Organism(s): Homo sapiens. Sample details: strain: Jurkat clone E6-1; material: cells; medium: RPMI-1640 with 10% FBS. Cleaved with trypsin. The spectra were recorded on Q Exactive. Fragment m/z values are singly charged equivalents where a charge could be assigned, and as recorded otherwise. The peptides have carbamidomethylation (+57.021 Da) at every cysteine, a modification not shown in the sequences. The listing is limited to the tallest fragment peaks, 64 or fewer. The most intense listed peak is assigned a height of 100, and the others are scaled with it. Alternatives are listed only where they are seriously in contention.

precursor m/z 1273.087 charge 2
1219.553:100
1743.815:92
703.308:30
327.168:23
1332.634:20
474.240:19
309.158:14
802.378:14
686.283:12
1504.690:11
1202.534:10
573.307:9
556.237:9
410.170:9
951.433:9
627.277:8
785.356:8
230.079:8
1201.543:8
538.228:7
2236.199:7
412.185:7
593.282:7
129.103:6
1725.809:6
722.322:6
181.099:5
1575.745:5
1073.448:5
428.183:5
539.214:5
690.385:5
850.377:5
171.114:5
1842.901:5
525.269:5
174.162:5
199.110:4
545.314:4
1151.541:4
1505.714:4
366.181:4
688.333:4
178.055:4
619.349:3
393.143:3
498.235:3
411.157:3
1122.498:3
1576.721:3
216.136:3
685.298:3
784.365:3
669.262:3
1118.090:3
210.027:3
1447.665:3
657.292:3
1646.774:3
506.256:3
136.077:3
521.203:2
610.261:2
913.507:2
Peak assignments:
506.256	y4
593.282	y5 +S
722.322	y6 +E
850.377	y7 +Q
951.433	y8 +T
1122.498	y10 +GN
1219.553	y11 +P
1332.634	y12 +I
1447.665	y13 +D
1504.690	y14 +G
1646.774	y16 +AA
1743.815	y17 +P
1842.901	y18 +V
230.079	b2 +DN
428.183	b4 +PT
556.237	b5 +Q
703.308	b6 +F
802.378	b7 +V
129.103	y1-H2O
1201.543	y11-H2O
1202.534	y11-NH3
1725.809	y17-H2O
410.170	b4-H2O
411.157	b4-NH3
538.228	b5-H2O
539.214	b5-NH3
685.298	b6-H2O
686.283	b6-NH3
784.365	b7-H2O
785.356	b7-NH3
171.114	internal PT-CO
181.099	internal PT-H2O
199.110	internal PT
309.158	internal PTQ-H2O
327.168	internal PTQ
412.185	internal PAAGD
474.240	internal PTQF
498.235	internal PGNTQ
525.269	internal PAAGDI
573.307	internal PTQFV
627.277	internal PGNTQE
Top hit: DNPTQFVPAAGDIPGNTQESTEEK (almost certain, 99%)
Mods: none
Monoisotopic mass: 2544.1616 Da
From protein: Protein phosphatase 1 regulatory subunit 15B (PPP1R15B, Q5SWA1)
Protein's organism: Homo sapiens
Neutral mass: 2544.159 Da
Residues whose order the peaks leave open: D1-N2, P3-T4, G15-N16, T21-K24